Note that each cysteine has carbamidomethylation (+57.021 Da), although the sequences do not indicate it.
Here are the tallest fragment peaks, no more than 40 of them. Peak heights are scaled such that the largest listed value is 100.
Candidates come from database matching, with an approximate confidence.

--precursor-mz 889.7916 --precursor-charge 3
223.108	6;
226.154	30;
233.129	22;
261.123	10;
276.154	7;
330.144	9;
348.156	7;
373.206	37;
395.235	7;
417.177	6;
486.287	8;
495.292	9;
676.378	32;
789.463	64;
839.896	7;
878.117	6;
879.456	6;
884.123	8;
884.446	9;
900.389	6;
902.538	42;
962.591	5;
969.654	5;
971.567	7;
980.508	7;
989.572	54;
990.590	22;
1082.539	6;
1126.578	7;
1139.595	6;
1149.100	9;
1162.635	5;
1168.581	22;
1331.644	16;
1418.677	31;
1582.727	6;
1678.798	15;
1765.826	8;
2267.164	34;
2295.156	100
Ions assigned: no ion series assigned
Suggested sequence: not identified

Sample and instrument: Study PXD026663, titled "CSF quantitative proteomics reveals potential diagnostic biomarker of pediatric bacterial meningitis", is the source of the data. The biological material was derived from Homo sapiens. Recorded for this sample: material: cerebrospinal fluid. Proteolytic enzyme: trypsin. Instrument = Q Exactive. Note that fragments of known charge are reported as if singly charged.